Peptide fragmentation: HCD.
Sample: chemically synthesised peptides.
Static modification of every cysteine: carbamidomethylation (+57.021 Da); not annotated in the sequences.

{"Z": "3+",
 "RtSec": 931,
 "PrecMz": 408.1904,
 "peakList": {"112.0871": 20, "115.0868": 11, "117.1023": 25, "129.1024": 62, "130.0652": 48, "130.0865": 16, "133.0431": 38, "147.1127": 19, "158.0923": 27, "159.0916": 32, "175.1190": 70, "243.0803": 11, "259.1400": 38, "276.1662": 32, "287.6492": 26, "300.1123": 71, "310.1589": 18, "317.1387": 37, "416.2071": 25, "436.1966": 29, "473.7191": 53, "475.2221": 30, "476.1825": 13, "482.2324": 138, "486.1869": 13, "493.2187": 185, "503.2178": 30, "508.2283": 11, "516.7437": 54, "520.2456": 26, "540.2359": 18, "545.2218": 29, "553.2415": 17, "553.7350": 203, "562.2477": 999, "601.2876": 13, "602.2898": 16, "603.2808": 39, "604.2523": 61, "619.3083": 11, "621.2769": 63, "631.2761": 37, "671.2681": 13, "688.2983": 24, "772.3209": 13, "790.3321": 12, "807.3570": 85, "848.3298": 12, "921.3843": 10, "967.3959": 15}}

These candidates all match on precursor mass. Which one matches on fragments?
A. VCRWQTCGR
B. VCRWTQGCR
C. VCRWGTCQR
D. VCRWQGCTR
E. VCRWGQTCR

D, peptide VCRWQGCTR.

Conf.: 0.99
Assigned peaks: imm. R-NH3 at 112.0871 | imm. C(cam) at 133.0431 | y1-NH3 at 158.0923 | imm. W at 159.0916 | y1 at 175.1190 | y2-NH3 at 259.1400 | y2 at 276.1662 | int. CR at 317.1387 | b3 at 416.2071 | y3 at 436.1966 | y7-NH3++ at 473.7191 | y7++ at 482.2324 | y4 at 493.2187 | int. CRW at 503.2178 | y8-H2O++ at 553.2415 | y8-NH3++ at 553.7350 | y8++ at 562.2477 | b4 at 602.2898 | y5-NH3 at 604.2523 | y5 at 621.2769 | int. CRWQ at 631.2761 | y6-NH3 at 790.3321 | y6 at 807.3570